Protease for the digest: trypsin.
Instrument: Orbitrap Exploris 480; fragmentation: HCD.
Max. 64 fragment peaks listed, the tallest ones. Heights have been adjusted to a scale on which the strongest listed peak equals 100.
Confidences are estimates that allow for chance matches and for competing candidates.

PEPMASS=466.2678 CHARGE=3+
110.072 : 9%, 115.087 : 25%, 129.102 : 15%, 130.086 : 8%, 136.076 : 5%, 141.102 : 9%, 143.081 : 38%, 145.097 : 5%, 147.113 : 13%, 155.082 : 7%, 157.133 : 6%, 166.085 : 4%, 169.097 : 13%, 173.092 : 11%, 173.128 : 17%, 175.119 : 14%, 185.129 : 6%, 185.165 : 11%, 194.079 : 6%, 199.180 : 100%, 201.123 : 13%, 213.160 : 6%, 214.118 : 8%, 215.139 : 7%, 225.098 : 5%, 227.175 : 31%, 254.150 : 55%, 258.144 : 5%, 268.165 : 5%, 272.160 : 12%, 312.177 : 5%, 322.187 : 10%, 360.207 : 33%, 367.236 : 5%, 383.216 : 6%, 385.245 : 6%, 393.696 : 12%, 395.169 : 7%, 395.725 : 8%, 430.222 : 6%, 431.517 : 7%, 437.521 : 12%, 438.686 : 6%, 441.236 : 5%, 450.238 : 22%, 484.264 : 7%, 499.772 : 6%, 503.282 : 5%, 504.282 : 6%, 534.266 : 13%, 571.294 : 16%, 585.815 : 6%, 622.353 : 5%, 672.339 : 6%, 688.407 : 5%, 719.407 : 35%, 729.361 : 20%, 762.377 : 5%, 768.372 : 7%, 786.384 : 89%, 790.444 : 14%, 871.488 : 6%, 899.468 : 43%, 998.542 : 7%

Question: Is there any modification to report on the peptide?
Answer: No, nothing to report.

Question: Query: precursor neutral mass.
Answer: 1395.782 Da, found by subtracting 1.00728 from the m/z and multiplying the difference by 3.

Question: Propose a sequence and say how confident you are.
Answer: IIATVLGGTSTAHR [confident]

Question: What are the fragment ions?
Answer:
199.180,a2
786.384,y8
254.150,int(ATV-H2O)
899.468,y9
227.175,b2
450.238,y9++
729.361,y7
173.128,int(TV-CO)
571.294,y5
175.119,y1
201.123,int(TV)
393.696,y8++
272.160,int(ATV)
185.165,int(VL-CO)
173.092,int(AT)
110.072,Imm-H
484.264,y4
155.082,int(AT-H2O)
768.372,y8-H2O
998.542,y10
672.339,y6
383.216,y3
385.245,int(IATV)
185.129,int(IA)
585.815,y12++
157.133,int(IA-CO)
499.772,y10++
213.160,int(VL)
312.177,y2
441.236,y9-H2O++
145.097,int(AT-CO)